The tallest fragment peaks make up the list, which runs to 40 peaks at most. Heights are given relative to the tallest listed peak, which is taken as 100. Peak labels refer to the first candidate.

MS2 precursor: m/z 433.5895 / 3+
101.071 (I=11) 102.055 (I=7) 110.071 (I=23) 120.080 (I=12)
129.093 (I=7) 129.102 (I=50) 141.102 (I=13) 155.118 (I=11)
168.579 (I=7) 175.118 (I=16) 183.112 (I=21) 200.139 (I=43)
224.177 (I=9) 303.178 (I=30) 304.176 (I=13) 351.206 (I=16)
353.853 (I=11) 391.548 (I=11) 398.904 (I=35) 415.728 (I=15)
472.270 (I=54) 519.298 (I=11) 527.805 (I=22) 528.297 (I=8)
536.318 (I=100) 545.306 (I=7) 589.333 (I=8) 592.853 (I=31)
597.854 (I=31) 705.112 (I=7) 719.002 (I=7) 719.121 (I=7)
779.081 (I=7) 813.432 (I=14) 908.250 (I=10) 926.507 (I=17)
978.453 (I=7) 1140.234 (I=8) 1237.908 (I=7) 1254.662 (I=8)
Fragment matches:
y8^2 536.32
y7^2 472.27
a2 200.14
y9^2 592.85
y2 303.18
y8-NH3^2 527.81
y7-NH3 926.51
y5^2 351.21
y1 175.12
y6^2 415.73
imm Q 101.07
y4 545.31
imm E 102.06
Assignment: NLKLERLEQR
Confidence: secure, 99%
Lower-ranked matches: none
Elemental formula: C55H99N19O17 | Calculated monoisotopic mass: 1297.7466 Da | Backbone bonds with an ion: 8 of 9 | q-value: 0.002

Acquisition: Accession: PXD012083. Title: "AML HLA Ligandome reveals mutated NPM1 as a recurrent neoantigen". The sample was taken from Homo sapiens. Sample conditions: material: peripheral blood mononuclear cells; clinical group: acute myeloid leukemia; extract: HLA-bound peptides (immunoprecipitation). These are peptides measured without any protease digest. Fragmentation method: HCD.